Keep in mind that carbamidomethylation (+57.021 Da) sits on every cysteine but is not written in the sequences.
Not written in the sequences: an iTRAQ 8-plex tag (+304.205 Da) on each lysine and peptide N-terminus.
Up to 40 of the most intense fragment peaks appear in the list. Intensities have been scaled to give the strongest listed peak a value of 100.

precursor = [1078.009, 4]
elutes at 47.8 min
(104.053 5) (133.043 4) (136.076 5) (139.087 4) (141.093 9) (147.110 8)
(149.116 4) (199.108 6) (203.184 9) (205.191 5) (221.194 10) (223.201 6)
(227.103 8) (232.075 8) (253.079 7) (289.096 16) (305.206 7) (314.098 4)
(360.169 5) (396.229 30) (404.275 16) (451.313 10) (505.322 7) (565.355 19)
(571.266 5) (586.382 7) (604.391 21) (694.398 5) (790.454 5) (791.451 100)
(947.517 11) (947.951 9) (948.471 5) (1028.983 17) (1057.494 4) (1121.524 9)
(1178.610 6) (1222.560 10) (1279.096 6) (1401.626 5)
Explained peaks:
451.31  y1
565.36  y3
694.40  y4
791.45  y5
396.23  y5++
1178.61  y9
404.28  b1
199.11  internal PE-CO
227.10  internal PE
232.08  internal CA
289.10  internal CAG
104.05  Imm-M
133.04  Imm-C(cam)
136.08  Imm-Y
Top candidate: VSVPIVSDDECRDAYGQN(+0.98)DIEDSM(+15.99)ICAGVPEGGK at M+1
Est. probability: 45%
Close rivals: VSVPIVSDDECRDAYGQ(+0.98)NDIEDSM(+15.99)ICAGVPEGGK at M+1 10%
Neutral mass: 4308.007 Da (M+1 peak)

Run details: The sample is from Penaeus vannamei. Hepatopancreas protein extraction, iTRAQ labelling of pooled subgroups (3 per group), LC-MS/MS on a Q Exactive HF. Peptides were produced with trypsin as the protease. What were the spectra measured on? Q Exactive HF.